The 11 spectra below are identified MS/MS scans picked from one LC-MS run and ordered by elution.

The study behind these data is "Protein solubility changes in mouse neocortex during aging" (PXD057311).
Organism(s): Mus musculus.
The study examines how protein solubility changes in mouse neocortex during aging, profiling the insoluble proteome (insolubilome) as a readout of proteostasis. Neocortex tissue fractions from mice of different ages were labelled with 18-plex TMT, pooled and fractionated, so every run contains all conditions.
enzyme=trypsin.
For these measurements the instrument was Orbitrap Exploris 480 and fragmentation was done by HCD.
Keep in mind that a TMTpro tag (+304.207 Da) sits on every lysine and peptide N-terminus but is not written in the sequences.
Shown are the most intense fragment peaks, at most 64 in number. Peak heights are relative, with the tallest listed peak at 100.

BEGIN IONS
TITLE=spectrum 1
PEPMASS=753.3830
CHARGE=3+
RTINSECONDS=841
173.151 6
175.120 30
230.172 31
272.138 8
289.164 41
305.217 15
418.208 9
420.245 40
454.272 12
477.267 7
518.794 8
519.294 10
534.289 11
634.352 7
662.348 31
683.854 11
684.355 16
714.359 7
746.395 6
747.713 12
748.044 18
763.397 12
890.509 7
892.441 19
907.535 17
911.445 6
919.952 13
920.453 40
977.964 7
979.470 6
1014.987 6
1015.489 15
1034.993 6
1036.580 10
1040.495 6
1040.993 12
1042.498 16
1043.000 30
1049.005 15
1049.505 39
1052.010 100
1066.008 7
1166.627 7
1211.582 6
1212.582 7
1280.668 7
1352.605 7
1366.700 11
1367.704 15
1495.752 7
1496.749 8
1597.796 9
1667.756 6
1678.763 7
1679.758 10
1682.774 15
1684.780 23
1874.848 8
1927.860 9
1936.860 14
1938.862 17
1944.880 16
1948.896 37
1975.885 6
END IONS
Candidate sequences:
* DGGQTESNEEGKENR, confident, 99%
Elemental formula: C78[13C]14H150N24[15N]4O37
Cleavages seen: 12 of 14
Interpreted peaks: y2 at 289.164; b1 at 420.245; b4 at 662.348; y1 at 175.120; b6 at 892.441; prec-17^3 iso1 at 748.044; y5 at 907.535; y9^2 iso1 at 684.355; y9 iso1 at 1367.704; whole tag at 305.217; y14^2 at 919.952; prec-17^3 at 747.713; b5 at 763.397; y5^2 at 454.272; y9^2 at 683.854; y9 at 1366.700; b3 at 534.289; y6 at 1036.580; y6^2 iso1 at 519.294; y3 at 418.208; y2-17 at 272.138; y6^2 at 518.794; y10 iso1 at 1496.749; b2 at 477.267; y10 at 1495.752; y5-17 at 890.509; a4 at 634.352; b7 at 979.470; y14-17^2 at 911.445

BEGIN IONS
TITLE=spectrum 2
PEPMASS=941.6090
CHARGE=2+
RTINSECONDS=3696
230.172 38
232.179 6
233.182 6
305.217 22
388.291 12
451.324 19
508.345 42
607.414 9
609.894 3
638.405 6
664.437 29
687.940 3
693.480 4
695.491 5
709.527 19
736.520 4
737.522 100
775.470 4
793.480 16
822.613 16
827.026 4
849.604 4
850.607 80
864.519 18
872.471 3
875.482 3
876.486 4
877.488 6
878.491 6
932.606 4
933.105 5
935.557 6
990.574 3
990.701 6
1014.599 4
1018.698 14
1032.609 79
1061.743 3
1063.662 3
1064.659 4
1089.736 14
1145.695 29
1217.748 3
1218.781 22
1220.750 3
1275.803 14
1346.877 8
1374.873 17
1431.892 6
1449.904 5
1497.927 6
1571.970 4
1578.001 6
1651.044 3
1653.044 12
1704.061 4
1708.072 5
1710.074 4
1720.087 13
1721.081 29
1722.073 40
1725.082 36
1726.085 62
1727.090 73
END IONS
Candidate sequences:
* KLPAAEGVGK, confident, 99%
Elemental formula: C67[13C]21H151N15[15N]6O22
Cleavages seen: 9 of 9
Organism: Mus musculus
Interpreted peaks: b1 at 737.522; b2 at 850.607; y8 at 1032.609; y2 at 508.345; y4 at 664.437; y9 at 1145.695; whole tag at 305.217; b6 at 1218.781; a1 at 709.527; y1 at 451.324; y6 at 864.519; b8 at 1374.873; a2 at 822.613; y5 at 793.480; b5 at 1089.736; b7 at 1275.803; b4 at 1018.698; y3 at 607.414; a8 at 1346.877; b9 at 1431.892; b7^2 at 638.405; y7 at 935.557; a4 at 990.701; prec-18^2 iso1 at 933.105; y8-18 at 1014.599; prec-18^2 at 932.606; y5-18 at 775.470; b6^2 at 609.894; b8^2 at 687.940; a5 at 1061.743

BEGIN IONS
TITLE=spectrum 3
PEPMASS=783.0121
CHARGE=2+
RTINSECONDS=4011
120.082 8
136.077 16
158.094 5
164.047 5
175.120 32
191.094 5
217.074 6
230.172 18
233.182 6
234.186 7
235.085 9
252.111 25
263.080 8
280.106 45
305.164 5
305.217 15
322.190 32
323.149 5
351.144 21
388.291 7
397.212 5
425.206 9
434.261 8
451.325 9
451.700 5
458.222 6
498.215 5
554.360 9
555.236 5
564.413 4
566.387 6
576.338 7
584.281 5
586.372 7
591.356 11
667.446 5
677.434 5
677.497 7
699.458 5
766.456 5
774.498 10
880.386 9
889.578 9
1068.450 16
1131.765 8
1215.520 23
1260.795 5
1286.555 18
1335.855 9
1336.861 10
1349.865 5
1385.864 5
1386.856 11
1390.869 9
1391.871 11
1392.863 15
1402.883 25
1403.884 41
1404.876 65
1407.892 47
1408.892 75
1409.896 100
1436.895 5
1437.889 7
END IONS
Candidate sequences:
* EKIQLLGR, fairly confident, 90%
Elemental formula: C58[13C]14H127N15[15N]4O18
Cleavages seen: 6 of 7
Organism: Mus musculus
Interpreted peaks: y1 at 175.120; whole tag at 305.217; prec-17^2 at 774.498; b4^2 at 554.360; b1 at 434.261; y7 at 1131.765; y5 at 586.372; y7^2 at 566.387; y6 at 699.458; y1-17 at 158.094; b6^2 at 667.446

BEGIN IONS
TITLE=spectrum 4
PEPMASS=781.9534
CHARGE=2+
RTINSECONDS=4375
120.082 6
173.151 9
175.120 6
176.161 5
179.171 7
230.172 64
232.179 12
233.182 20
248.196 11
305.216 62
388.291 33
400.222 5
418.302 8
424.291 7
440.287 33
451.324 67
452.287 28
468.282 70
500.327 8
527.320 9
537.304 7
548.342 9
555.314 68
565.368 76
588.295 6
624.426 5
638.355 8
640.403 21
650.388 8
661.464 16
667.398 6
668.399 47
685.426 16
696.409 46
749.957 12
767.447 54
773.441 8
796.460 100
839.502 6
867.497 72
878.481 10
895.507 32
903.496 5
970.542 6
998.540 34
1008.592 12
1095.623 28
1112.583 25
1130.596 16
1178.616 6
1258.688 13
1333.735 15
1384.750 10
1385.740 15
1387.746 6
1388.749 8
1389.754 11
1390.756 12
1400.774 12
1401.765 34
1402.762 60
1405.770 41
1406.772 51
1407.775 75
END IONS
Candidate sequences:
* YSLQAMNK, confident, 99%
Elemental formula: C57[13C]14H117N13[15N]4O19S
Cleavages seen: 7 of 7
Organism: Mus musculus
Interpreted peaks: b4 at 796.460; y2 at 565.368; b5 at 867.497; b1 at 468.282; b2 at 555.314; y1 at 451.324; whole tag at 305.216; y4 at 767.447; b3 at 668.399; y3 at 696.409; b6 at 998.540; a1 at 440.287; y5 at 895.507; y7 at 1095.623; b7 at 1112.583; a3 at 640.403; y6 at 1008.592; y5-17 at 878.481; y2-17 at 548.342; a2 at 527.320; prec-17^2 at 773.441; b3-18 at 650.388; b2-18 at 537.304; a5 at 839.502; a6 at 970.542; internal-SLQA at 400.222

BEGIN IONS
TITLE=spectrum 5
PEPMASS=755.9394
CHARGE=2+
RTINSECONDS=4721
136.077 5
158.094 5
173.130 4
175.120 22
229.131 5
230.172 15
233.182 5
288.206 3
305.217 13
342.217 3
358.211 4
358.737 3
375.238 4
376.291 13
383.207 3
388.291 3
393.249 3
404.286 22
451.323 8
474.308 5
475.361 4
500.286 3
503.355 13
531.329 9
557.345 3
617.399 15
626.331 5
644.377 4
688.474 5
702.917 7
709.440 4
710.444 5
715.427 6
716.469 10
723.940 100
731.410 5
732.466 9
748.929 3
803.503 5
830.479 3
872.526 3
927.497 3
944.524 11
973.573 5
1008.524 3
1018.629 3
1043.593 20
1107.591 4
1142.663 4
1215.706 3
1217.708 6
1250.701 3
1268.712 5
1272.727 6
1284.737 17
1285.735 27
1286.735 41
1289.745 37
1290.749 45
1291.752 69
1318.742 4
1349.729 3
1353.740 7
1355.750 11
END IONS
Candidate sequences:
* VVNVSSM(ox)VSLR, confident, 99%
Elemental formula: C58[13C]7H116N16[15N]2O20S
Cleavages seen: 9 of 10
Organism: Mus musculus
Interpreted peaks: prec-64^2 at 723.940; b1 at 404.286; y1 at 175.120; y10-64 at 1043.593; b3 at 617.399; a1 at 376.291; whole tag at 305.217; b2 at 503.355; y9-64 at 944.524; b4 at 716.469; b5 at 803.503; y1-17 at 158.094; a4 at 688.474; b7-64 at 973.573; y4 at 474.308; y7-64 at 731.410; y3-17 at 358.211; a2 at 475.361; y10 at 1107.591; y6-64 at 644.377; y3 at 375.238; b10-18 at 1318.742; b6-18 at 872.526; y5-64 at 557.345; y8-64 at 830.479; y2 at 288.206; y9 at 1008.524

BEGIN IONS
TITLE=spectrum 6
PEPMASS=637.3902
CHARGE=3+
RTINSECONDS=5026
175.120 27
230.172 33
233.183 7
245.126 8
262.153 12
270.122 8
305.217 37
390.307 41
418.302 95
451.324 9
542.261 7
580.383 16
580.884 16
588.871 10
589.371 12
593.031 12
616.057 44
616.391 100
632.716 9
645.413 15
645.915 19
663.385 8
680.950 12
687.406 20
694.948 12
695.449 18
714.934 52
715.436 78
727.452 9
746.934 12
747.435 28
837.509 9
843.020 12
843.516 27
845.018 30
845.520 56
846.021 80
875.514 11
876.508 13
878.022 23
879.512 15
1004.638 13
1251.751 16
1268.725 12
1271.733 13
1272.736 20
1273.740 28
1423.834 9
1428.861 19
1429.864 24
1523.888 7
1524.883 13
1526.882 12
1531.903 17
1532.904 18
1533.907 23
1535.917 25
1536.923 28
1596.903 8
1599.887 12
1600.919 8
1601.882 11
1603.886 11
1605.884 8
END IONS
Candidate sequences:
* LPGDKGLVLM(ox)SR, confident, 99%
Elemental formula: C72[13C]14H150N18[15N]4O23S
Cleavages seen: 7 of 11
Organism: Mus musculus
Interpreted peaks: b1 at 418.302; y11-64^2 iso1 at 715.436; y11-64^2 at 714.934; prec-64^3 at 616.057; a1 at 390.307; whole tag at 305.217; y1 at 175.120; y11-64 iso1 at 1429.864; b4 at 687.406; b7^2 iso1 at 645.915; y11-64 at 1428.861; b8^2 iso1 at 695.449; b7^2 at 645.413; b8^2 at 694.948; b6^2 iso1 at 589.371; y11^2 at 746.934; y2 at 262.153; b6^2 at 588.871; y7-64 at 727.452; y2-17 at 245.126

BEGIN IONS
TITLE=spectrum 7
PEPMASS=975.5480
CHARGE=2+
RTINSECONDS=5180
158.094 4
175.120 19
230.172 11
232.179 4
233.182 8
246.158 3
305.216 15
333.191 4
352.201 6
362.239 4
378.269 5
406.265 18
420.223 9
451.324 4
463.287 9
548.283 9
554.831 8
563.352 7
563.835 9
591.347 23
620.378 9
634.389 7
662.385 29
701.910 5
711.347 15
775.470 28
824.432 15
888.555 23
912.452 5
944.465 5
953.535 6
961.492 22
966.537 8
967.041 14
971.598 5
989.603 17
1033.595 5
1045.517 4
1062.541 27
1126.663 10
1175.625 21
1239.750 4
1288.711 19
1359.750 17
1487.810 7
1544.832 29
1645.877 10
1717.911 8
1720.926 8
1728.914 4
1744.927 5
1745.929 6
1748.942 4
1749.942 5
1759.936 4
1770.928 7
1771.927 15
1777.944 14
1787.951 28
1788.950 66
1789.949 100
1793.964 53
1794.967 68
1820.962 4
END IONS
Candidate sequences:
* TGQALLTHLYQSSAR, confident, 99%
Elemental formula: C79[13C]7H141N23[15N]2O26
Cleavages seen: 14 of 14
Organism: Mus musculus
Interpreted peaks: b4 at 662.385; y14 at 1544.832; b5 at 775.470; y9 at 1062.541; b3 at 591.347; b6 at 888.555; y8 at 961.492; y10 at 1175.625; y11 at 1288.711; y1 at 175.120; b1 at 406.265; b7 at 989.603; y12 at 1359.750; y6 at 711.347; y7 at 824.432; whole tag at 305.216; prec-17^2 at 967.041; b8 at 1126.663; b8^2 at 563.835; y5 at 548.283; b9^2 at 620.378; b2 at 463.287; y4 at 420.223; b8-18^2 at 554.831; prec-18^2 at 966.537; a3 at 563.352; y13 at 1487.810; a4 at 634.389; internal-LTH at 352.201; b7-18 at 971.598; a1 at 378.269; y8-17 at 944.465; b10^2 at 701.910; y9-17 at 1045.517; y3 at 333.191; y1-17 at 158.094; b9 at 1239.750; y2 at 246.158

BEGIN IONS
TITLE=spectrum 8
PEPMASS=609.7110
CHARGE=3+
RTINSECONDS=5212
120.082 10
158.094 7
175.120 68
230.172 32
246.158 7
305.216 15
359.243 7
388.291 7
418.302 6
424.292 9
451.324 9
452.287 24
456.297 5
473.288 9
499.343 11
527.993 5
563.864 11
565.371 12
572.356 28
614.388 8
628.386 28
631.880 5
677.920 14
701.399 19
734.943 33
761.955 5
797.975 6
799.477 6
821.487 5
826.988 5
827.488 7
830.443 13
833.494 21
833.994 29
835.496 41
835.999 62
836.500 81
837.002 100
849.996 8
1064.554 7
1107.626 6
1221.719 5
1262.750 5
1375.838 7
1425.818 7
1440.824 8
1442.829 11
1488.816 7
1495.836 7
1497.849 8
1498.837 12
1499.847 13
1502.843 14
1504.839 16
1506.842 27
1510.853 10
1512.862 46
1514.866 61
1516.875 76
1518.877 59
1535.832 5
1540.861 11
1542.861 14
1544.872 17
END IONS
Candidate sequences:
* FLKEEVNIAR, confident, 99%
Elemental formula: C71[13C]14H141N17[15N]4O22
Cleavages seen: 9 of 9
Organism: Mus musculus
Interpreted peaks: y1 at 175.120; b7^2 at 734.943; y5 at 572.356; b5^2 at 628.386; b1 at 452.287; y6 at 701.399; whole tag at 305.216; b6^2 at 677.920; y7 at 830.443; b2 at 565.371; b3^2 at 499.343; b4^2 at 563.864; immonium F at 120.082; y4 at 473.288; a1 at 424.292; y3 at 359.243; y1-17 at 158.094; y2 at 246.158; y9 at 1375.838; y8 at 1262.750; y8^2 at 631.880

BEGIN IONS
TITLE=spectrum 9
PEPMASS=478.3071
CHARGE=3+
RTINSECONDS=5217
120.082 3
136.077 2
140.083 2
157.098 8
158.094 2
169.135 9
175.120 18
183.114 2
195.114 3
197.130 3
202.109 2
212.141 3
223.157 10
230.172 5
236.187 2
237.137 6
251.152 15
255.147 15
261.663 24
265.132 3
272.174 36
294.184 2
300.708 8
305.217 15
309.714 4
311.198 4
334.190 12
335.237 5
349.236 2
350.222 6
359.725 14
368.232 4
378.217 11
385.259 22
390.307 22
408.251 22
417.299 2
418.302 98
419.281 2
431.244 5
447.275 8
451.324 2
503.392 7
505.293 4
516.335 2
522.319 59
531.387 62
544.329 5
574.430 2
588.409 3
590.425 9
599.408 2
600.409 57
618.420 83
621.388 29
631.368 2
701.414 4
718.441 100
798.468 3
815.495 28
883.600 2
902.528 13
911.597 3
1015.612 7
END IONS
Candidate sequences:
* LISPPVHLPR, confident, 99%
Elemental formula: C61[13C]7H114N16[15N]2O15
Cleavages seen: 9 of 9
Organism: Mus musculus
Interpreted peaks: y6 at 718.441; b1 at 418.302; b3 at 618.420; b2 at 531.387; y4 at 522.319; b3-18 at 600.409; y2 at 272.174; y5 at 621.388; y7 at 815.495; y4^2 at 261.663; y3 at 385.259; y7^2 at 408.251; a1 at 390.307; y1 at 175.120; y2-17 at 255.147; internal-HL at 251.152; whole tag at 305.217; y6^2 at 359.725; y8 at 902.528; internal-PVH at 334.190; internal-HL-28 at 223.157; a3 at 590.425; internal-PV-28 at 169.135; internal-PVHL at 447.275; a2 at 503.392; y9 at 1015.612; internal-VHL at 350.222; internal-VH at 237.137; internal-PPVH at 431.244; internal-PPVHL at 544.329; y6-17 at 701.414; y3-17 at 368.232; y5^2 at 311.198; y4-17 at 505.293; y7-17 at 798.468; b6 at 911.597; internal-PV at 197.130; internal-PP at 195.114; internal-PPV at 294.184; y1-17 at 158.094; a6 at 883.600

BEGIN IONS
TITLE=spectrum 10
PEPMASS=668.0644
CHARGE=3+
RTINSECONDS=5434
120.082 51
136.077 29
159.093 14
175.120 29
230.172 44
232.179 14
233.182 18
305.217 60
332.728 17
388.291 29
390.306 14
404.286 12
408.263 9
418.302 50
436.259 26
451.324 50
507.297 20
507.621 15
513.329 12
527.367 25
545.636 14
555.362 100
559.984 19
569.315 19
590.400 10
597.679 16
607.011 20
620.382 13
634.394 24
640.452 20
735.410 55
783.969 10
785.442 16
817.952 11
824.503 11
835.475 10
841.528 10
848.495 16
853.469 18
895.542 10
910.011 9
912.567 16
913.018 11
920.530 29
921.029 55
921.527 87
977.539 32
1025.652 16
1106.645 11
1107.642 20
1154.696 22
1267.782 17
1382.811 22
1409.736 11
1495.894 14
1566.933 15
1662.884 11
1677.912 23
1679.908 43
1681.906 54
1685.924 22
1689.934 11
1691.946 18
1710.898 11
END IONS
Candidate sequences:
* MALDIEIAAYRK, confident, 99%
Elemental formula: C78[13C]14H154N18[15N]4O24S
Cleavages seen: 9 of 11
Interpreted peaks: whole tag at 305.217; b4 at 735.410; y1 at 451.324; b6 at 977.539; immonium Y at 136.077; b1 at 436.259; y8^2 at 634.394; y9 at 1382.811; y7 at 1154.696; b2 at 507.297; y8 at 1267.782; b5 at 848.495; y6 at 1025.652; y5 at 912.567; y11 at 1566.933; y10 at 1495.894; b3 at 620.382; y6^2 at 513.329; y4-17 at 824.503; y2-17 at 590.400; y4 at 841.528; y5-17 at 895.542; y11^2 at 783.969; a1 at 408.263

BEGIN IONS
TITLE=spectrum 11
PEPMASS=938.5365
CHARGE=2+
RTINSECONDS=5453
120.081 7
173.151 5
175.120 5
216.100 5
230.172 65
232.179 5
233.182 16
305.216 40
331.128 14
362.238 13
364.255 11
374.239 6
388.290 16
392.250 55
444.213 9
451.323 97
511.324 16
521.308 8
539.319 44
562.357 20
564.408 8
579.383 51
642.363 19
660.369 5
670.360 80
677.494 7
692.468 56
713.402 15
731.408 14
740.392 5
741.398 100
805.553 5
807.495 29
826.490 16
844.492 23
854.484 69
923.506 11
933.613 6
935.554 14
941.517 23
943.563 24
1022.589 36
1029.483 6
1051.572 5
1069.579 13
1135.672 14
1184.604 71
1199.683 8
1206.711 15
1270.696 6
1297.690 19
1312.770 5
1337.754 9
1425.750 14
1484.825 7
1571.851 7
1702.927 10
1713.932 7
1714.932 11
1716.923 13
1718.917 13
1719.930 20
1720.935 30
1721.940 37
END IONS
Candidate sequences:
* SFMALSQDIQK, confident, 99%
Elemental formula: C71[13C]14H140N16[15N]4O24S
Cleavages seen: 10 of 10
Organism: Mus musculus
Interpreted peaks: b4 at 741.398; y1 at 451.323; b3 at 670.360; b8 at 1184.604; b5 at 854.484; y3 at 692.468; b1 at 392.250; y2 at 579.383; b2 at 539.319; whole tag at 305.216; y6 at 1022.589; y4 at 807.495; b6 at 941.517; y2-17 at 562.357; a3 at 642.363; b9 at 1297.690; a2 at 511.324; a5 at 826.490; y8 at 1206.711; a4 at 713.402; b10 at 1425.750; internal-SQD at 331.128; y7 at 1135.672; y5 at 935.554; b7 at 1069.579; a1 at 364.255; b6-18 at 923.506; internal-LSQD at 444.213; y9 at 1337.754; b2-18 at 521.308; immonium F at 120.081; y10 at 1484.825; b7-18 at 1051.572; internal-SQ at 216.100; y9-18^2 at 660.369